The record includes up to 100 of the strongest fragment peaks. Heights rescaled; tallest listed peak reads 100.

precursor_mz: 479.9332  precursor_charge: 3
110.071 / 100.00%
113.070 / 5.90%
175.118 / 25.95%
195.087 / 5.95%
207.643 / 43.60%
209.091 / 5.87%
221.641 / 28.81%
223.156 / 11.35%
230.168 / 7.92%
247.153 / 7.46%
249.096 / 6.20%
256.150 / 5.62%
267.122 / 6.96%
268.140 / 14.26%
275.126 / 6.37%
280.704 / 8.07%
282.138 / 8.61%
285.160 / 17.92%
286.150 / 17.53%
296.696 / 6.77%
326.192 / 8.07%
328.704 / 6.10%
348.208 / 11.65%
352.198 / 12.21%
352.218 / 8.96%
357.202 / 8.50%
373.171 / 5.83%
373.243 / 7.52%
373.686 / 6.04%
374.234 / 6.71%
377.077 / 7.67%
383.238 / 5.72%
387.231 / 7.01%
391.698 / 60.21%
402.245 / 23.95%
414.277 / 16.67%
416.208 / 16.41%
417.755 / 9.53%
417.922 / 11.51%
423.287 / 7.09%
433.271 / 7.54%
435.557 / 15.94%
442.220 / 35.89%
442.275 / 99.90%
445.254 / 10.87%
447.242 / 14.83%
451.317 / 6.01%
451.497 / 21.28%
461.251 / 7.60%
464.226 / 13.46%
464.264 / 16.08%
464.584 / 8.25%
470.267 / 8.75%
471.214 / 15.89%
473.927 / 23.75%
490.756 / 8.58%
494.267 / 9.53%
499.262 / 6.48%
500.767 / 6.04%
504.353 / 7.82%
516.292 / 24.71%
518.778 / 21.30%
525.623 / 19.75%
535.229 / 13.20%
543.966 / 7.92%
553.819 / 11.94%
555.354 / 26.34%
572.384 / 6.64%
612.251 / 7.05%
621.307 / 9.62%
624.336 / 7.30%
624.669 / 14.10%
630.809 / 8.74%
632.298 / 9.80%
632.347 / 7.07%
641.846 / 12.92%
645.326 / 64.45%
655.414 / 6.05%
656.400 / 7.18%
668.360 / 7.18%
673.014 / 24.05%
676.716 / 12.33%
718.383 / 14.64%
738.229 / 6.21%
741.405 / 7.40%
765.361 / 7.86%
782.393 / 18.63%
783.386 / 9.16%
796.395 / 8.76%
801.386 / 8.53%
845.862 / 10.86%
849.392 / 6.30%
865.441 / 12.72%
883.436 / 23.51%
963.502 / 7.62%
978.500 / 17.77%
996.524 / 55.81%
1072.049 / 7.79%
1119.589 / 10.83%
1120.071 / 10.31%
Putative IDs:
  [TMTpro]-HLTHENVQR, probability 99%
Theoretical neutral mass: 1436.7809 Da
Bonds covered: 7 of 8
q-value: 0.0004
Protein match: Splicing factor 3A subunit 3 (SF3A3, Q12874)
Location: 339-347
Taxon: Homo sapiens
Observed mass: 1436.778 Da
Residues the ladder does not order: V7-Q8
Peak labels:
* 175.118 = y1 +R
* 402.245 = y3 +VQ
* 516.292 = y4 +N
* 645.326 = y5 +E
* 782.393 = y6 +H
* 391.698 = y6++
* 883.436 = y7 +T
* 442.220 = y7++
* 996.524 = y8 +L
* 442.275 = b1 +[TMTpro]-H
* 221.641 = b1++
* 555.354 = b2 +L
* 656.400 = b3 +T
* 328.704 = b3++
* 518.778 = b6++ +HEN
* 632.347 = b8++ +VQ
* 286.150 = y2-NH3
* 499.262 = y4-NH3
* 765.361 = y6-NH3
* 865.441 = y7-H2O
* 978.500 = y8-H2O
* 414.277 = a1
* 473.927 = p-H2O+++
* 352.198 = int(LTH)
* 110.071 = immonium H

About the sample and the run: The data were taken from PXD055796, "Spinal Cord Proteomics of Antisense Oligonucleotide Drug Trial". Origin (species): Homo sapiens. Proteolysis was carried out with trypsin. Setup: Orbitrap Astral, HCD.